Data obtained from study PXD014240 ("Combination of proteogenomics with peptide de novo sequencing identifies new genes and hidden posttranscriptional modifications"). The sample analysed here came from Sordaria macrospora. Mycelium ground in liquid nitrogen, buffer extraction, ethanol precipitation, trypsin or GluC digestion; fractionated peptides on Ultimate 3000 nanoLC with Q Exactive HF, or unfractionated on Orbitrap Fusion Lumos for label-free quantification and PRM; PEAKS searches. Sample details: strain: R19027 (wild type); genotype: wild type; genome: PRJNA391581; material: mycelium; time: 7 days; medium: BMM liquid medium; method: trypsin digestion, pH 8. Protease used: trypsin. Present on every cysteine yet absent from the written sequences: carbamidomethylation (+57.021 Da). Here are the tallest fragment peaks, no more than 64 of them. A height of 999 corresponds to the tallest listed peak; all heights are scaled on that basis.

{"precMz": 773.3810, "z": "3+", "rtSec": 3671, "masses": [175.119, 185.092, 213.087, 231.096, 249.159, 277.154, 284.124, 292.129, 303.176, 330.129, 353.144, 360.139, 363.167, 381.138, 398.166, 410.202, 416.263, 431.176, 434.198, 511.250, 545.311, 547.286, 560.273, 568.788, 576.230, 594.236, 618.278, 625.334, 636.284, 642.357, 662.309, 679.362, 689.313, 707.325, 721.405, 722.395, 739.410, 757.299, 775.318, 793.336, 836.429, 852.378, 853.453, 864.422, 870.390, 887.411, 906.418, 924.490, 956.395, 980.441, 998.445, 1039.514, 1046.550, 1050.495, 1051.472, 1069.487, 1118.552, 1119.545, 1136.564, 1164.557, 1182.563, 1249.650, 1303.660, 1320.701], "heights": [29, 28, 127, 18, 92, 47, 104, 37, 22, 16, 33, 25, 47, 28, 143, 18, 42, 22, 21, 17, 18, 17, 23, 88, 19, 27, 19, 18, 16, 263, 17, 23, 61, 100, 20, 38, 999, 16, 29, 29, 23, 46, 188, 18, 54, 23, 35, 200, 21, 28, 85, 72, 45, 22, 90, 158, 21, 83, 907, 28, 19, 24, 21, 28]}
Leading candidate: LYTEEAYQALPDANPPEIQR (confidence 0.99)
PTMs: none
Molecular formula: C103H156N26O35
Monoisotopic mass: 2317.1226 Da
Mass error: -0.6 ppm
Protein match: RNA helicase (SMACR_06726, A0A8S8ZT59)
Protein positions: 381-400
Ions assigned:
y1 175.119
int PD-CO 185.092
int PD 213.087
int TE 231.096
a2 249.159
b2 277.154
int PDA 284.124
int YQ 292.129
y2 303.176
int EEA 330.129
int TEE 360.139
int AYQ 363.167
int PDAN 398.166
y3 416.263
int TEEA 431.176
y9-H2O(2+) 511.250
y4 545.311
y10-NH3(2+) 560.273
y10(2+) 568.788
b5-H2O 618.278
y11(2+) 625.334
b5 636.284
y5 642.357
b6-H2O 689.313
b6 707.325
y6-H2O 721.405
y6 739.410
y7-NH3 836.429
b7-H2O 852.378
y7 853.453
b7 870.390
y8 924.490
b8-H2O 980.441
b8 998.445
y9 1039.514
b9-H2O 1051.472
b9 1069.487
y10-H2O 1118.552
y10-NH3 1119.545
y10 1136.564
b10-H2O 1164.557
b10 1182.563
y11 1249.650
y12-NH3 1303.660
y12 1320.701